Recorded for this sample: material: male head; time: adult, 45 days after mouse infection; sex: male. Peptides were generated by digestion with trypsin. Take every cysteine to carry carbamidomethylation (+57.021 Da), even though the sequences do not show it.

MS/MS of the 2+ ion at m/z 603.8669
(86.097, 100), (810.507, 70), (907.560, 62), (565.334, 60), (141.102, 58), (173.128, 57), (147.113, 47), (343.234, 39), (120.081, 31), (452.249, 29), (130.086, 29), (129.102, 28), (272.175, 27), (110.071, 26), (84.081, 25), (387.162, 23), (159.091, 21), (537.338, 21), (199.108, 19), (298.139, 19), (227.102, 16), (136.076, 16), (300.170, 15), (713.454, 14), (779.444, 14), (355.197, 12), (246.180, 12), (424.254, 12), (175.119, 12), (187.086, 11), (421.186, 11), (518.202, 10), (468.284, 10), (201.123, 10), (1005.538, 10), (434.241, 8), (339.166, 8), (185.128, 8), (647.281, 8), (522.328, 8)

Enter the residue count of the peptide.
It contains 11 residues.

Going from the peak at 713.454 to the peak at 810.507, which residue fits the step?
The gap amounts to 97.053; the matching residue is proline (P) at residue mass 97.053.

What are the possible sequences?
1) IWPPGSIIPVK (prob. 99%)

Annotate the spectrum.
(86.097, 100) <imm(L/I)>, (810.507, 70) <y8>, (907.560, 62) <y9>, (565.334, 60) <PPGSII internal>, (141.102, 58) <unknown>, (173.128, 57) <SI-CO internal>, (147.113, 47) <y1>, (343.234, 39) <y3>, (120.081, 31) <unknown>, (452.249, 29) <PPGSI internal>, (130.086, 29) <y1-NH3>, (129.102, 28) <y1-H2O>, (272.175, 27) <a2>, (110.071, 26) <unknown>, (84.081, 25) <imm(K-NH3)>, (387.162, 23) <unknown>, (159.091, 21) <imm(W)>, (537.338, 21) <unknown>, (199.108, 19) <unknown>, (298.139, 19) <unknown>, (227.102, 16) <unknown>, (136.076, 16) <unknown>, (300.170, 15) <b2>, (713.454, 14) <y7>, (779.444, 14) <unknown>, (355.197, 12) <PGSI internal>, (246.180, 12) <y2>, (424.254, 12) <unknown>, (175.119, 12) <unknown>, (187.086, 11) <unknown>, (421.186, 11) <unknown>, (518.202, 10) <unknown>, (468.284, 10) <PGSII internal>, (201.123, 10) <SI internal>, (1005.538, 10) <unknown>, (434.241, 8) <unknown>, (339.166, 8) <PPGS internal>, (185.128, 8) <unknown>, (647.281, 8) <unknown>, (522.328, 8) <unknown>

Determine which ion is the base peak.
m/z 86.097 is identified as imm(L/I), representing the immonium ion of leucine or isoleucine.

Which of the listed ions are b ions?
b2.

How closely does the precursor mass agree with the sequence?
Theoretical m/z = 603.8659, thus error = +1.7 ppm.